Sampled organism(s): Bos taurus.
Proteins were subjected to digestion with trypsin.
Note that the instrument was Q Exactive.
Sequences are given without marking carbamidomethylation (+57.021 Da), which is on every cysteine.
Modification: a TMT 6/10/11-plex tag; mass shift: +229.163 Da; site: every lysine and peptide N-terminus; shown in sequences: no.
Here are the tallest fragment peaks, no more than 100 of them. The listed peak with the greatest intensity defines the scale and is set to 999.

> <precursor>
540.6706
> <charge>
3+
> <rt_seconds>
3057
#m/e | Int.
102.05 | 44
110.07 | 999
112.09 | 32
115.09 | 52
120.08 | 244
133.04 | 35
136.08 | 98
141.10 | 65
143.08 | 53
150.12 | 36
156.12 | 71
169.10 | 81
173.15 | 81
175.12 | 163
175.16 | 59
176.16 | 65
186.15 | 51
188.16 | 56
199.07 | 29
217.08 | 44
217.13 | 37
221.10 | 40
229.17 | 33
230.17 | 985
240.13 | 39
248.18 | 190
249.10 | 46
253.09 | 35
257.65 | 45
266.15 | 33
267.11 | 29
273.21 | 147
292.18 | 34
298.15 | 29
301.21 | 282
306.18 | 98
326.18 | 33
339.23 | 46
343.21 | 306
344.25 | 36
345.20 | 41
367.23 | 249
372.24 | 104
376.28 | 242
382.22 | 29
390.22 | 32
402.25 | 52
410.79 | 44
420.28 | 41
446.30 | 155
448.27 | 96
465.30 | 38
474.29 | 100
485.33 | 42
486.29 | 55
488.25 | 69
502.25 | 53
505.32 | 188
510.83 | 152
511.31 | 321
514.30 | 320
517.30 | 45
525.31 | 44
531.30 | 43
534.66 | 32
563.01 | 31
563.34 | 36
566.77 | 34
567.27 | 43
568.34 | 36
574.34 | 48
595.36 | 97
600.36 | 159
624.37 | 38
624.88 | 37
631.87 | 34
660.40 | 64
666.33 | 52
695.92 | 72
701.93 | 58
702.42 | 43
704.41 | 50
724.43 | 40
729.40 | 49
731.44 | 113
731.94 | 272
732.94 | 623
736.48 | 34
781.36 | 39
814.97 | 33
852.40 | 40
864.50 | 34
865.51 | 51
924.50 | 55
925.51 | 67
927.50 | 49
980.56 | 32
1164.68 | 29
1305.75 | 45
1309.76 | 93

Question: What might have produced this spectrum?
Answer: AAIDEASKK, probability 0.99

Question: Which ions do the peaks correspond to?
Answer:
- 376.28: y1
- 410.79: y3++
- 446.30: y4++
- 510.83: y5++
- 568.34: y6++
- 624.88: y7++
- 660.40: y8++
- 301.21: b1
- 372.24: b2
- 485.33: b3
- 600.36: b4
- 729.40: b5
- 273.21: a1
- 344.25: a2
- 534.66: precursor-H2O+++
- 102.05: imm(E)
- 230.17: intact tag

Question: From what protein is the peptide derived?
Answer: Apolipoprotein A-I (APOA1, P15497), residues 253 to 261.

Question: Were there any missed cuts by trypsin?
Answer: The number of missed sites is 1: after K8.

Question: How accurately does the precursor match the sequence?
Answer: The m/z should be 540.6694 in theory, so the error is +2.3 ppm.

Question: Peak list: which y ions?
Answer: y1, y3, y4, y5, y6, y7 and y8.